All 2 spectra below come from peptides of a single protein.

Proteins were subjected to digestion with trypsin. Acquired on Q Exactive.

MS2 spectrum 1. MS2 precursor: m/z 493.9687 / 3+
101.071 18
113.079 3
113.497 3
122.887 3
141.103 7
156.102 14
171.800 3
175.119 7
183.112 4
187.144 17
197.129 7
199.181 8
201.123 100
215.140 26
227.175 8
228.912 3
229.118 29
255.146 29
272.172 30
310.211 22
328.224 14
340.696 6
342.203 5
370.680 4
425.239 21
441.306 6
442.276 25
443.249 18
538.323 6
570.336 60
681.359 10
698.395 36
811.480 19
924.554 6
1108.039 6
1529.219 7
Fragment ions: 175.12 y1, 272.17 y2, 442.28 y4, 570.34 y6, 698.40 y7, 811.48 y8, 924.55 y9, 229.12 b2, 342.20 b3, 443.25 b4, 255.15 y2-NH3, 425.24 b4-H2O, 538.32 b5-H2O, 201.12 a2, 187.14 internal-IT-CO, 197.13 internal-IT-H2O, 199.18 internal-II-CO, 215.14 internal-IT, 227.18 internal-II, 310.21 internal-IIT-H2O, 328.22 internal-IIT, 441.31 internal-IITL, 101.07 imm Q
Top candidate: DIITLLIQGAGIPR
Estimated confidence: secure, 99%
Lower-ranked matches: nothing close

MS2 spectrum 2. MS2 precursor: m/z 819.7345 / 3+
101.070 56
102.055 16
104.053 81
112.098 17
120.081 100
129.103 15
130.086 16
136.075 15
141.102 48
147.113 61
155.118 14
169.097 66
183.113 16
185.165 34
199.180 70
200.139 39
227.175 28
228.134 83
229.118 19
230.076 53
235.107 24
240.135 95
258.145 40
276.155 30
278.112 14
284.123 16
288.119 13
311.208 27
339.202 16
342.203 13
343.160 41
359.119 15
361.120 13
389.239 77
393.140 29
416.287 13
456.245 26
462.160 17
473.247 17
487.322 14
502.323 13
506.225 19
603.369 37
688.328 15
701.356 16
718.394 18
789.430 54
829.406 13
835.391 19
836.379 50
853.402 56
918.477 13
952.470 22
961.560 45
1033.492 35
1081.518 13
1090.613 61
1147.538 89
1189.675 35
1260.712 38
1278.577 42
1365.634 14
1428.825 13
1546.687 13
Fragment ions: 147.11 y1, 276.16 y2, 389.24 y3, 502.32 y4, 603.37 y5, 718.39 y6, 789.43 y7, 918.48 y8, 1033.49 y9, 1147.54 y10, 1278.58 y11, 227.18 b2, 342.20 b3, 456.25 b4, 853.40 b7, 952.47 b8, 129.10 y1-H2O, 130.09 y1-NH3, 258.15 y2-H2O, 688.33 b6-H2O, 835.39 b7-H2O, 836.38 b7-NH3, 199.18 a2, 200.14 internal-VQ-CO, 228.13 internal-VQ, 229.12 internal-LD, 230.08 internal-DN, 235.11 internal-SF, 278.11 internal-NY, 288.12 internal-ADT, 343.16 internal-LDN, 359.12 internal-NDE, 361.12 internal-MND, 393.14 internal-DNY, 506.23 internal-LDNY, 101.07 imm Q, 102.06 imm E, 104.05 imm M, 120.08 imm F, 136.08 imm Y
Top candidate: ILDNYSFVQVMNDEADTIIEK
Estimated confidence: secure, 99%
Lower-ranked matches: nothing close

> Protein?
DbpA RNA-binding protein (TPE_1195, S5ZU45, Treponema pedis).

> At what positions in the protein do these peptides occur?
DIITLLIQGAGIPR (120-133), ILDNYSFVQVMNDEADTIIEK (141-161).

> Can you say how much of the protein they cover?
Coverage: 35 of 225 residues, 16%.